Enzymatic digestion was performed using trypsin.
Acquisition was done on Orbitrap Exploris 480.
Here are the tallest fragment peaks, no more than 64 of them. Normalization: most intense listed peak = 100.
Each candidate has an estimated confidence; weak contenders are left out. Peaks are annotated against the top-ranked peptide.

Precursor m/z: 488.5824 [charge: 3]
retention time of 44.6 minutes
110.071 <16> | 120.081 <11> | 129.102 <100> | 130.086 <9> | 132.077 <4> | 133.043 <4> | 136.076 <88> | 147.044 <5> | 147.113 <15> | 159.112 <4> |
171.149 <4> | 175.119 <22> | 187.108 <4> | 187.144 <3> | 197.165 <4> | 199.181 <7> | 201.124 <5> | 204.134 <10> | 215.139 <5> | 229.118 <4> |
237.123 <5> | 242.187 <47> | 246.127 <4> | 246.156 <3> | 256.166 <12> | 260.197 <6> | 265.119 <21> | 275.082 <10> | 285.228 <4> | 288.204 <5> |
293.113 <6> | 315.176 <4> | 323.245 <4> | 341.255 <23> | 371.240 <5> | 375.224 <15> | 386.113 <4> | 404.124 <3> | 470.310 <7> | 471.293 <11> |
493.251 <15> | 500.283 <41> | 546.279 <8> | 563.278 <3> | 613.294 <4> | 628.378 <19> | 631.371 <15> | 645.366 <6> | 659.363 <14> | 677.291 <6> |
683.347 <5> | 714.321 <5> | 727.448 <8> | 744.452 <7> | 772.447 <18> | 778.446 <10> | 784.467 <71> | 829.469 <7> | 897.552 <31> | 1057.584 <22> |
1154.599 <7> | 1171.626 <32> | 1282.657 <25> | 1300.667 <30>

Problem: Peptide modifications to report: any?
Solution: Yes, it carries carbamidomethylation on C4.

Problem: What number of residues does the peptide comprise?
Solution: Residues: 12.

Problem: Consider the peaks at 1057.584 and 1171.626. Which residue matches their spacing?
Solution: Here the gap is 114.042, a match for asparagine (N) with its residue mass of 114.043.

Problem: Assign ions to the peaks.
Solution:
imm C(cam): 133.043
imm Y: 136.076
y1: 175.119
internal-VE-CO: 201.124
internal-VE: 229.118
a2: 265.119
internal-NC(cam): 275.082
b2: 293.113
internal-ENC(cam)-H2O: 386.113
internal-ENC(cam): 404.124
y4: 500.283
y5: 628.378
y6: 727.448
y7: 784.467
y8: 897.552
y9: 1057.584
y10-NH3: 1154.599
y10: 1171.626
y11-H2O: 1282.657
y11: 1300.667

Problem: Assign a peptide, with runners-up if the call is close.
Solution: YENC(cam)IGVKPVER
Chance of being right: 0.99
Runners-up: none

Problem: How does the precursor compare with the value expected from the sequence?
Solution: Against the calculated m/z of 488.5819, the error is +1.0 ppm.

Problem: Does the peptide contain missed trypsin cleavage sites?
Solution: No site was missed.

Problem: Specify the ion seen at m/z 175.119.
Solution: At m/z 175.119: y1, corresponding to the last residue (R), charge 1+.

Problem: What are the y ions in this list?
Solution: y1, y4, y5, y6, y7, y8, y9, y10 and y11.